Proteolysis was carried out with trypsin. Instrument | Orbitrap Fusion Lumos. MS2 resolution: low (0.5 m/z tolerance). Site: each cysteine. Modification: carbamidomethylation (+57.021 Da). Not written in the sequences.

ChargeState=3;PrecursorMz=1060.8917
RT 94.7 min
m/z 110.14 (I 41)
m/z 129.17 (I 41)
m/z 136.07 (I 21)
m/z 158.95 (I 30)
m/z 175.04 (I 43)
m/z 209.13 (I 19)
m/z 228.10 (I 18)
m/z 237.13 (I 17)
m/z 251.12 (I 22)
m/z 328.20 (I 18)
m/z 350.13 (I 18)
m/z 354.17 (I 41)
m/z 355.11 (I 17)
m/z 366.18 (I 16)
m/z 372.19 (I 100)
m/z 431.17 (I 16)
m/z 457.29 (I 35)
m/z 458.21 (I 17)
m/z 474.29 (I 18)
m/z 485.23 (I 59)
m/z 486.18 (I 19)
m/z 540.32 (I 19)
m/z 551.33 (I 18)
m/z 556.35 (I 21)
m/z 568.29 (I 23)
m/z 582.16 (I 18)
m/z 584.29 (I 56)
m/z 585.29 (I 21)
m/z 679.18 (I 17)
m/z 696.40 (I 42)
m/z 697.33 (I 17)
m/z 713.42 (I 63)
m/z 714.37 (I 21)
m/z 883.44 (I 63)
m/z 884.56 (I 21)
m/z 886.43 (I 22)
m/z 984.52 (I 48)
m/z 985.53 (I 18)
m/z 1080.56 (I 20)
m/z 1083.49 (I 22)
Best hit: NLGSNLTAISRAM[Oxidation]TRLAHGESDVSVPALQR 90%; or FSHLVEPGLNWKPTFIDDVTPVNVEAVR selected as M+1 5%
Another sequence also explains some of the peaks.
Modifications: oxidation on M13 | Molecular formula: C132H226N44O45S | Monoisotopic mass: 3179.6469 Da | Share of listed intensity explained: 35% | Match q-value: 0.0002 | Observed mass: 3179.653 Da | Stretches of unproven order: N1-L2, G3-S4, N5-S21, D22-V25, P26-A27, L28-Q29
Ion assignments for the leading candidate:
* 175.04 = y(1)
* 209.13 = y(3)++
* 584.29 = y(5)
* 984.52 = y(9)
* 228.10 = b(2)
* 372.19 = b(4)
* 354.17 = b(4)-H2O
* 110.14 = imm H
* 585.29 = y(5) iso1
* 985.53 = y(9) iso1